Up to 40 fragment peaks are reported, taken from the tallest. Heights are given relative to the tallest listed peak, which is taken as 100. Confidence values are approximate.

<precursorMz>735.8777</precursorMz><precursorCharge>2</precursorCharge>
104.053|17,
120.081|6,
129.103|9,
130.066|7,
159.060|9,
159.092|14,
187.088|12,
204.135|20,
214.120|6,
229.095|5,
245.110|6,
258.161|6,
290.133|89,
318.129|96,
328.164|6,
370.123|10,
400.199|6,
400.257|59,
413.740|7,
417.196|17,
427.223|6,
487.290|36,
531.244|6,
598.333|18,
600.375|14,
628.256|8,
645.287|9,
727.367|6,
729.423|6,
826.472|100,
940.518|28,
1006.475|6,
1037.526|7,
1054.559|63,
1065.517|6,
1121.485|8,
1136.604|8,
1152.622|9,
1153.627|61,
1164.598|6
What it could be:
- MWVNNPELSPVGK 99%
Modified residues: none | Chemical formula: C66H103N17O19S | Calculated monoisotopic mass: 1469.7337 Da | Mass error: +4.9 ppm | Explained intensity: 87% | Backbone bonds with an ion: 9 of 12 | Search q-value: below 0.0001 | Neutral mass: 1469.741 Da | Order not shown by the fragments: M1-W2, P10-V11, G12-K13
Peak labels:
- 104.053: M immonium
- 129.103: y1-H2O
- 159.092: W immonium
- 204.135: y2
- 214.120: internal-VN
- 229.095: internal-NN
- 290.133: a2
- 318.129: b2
- 328.164: internal-VNN
- 400.199: internal-WVN
- 400.257: y4
- 413.740: y8^2+
- 417.196: b3
- 427.223: internal-PELS
- 487.290: y5
- 531.244: b4
- 600.375: y6
- 628.256: b5-NH3
- 645.287: b5
- 727.367: prec-NH3^2+
- 729.423: y7
- 826.472: y8
- 940.518: y9
- 1037.526: y10-NH3
- 1054.559: y10
- 1136.604: y11-NH3
- 1153.627: y11

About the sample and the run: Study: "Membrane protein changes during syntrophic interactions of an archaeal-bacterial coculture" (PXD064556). The study covers Nitratidesulfovibrio vulgaris str. Hildenborough and Methanococcus maripaludis S2. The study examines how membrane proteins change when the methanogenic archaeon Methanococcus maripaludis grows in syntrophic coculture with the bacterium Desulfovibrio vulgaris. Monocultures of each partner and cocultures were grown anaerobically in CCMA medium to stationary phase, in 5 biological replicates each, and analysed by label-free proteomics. Sample conditions: material: whole cells; medium: CCMA medium, anaerobic, 37 °C; time: stationary phase. Proteolysis was carried out with trypsin. The mass spectrometer used was Orbitrap Exploris 480, with HCD as the fragmentation method.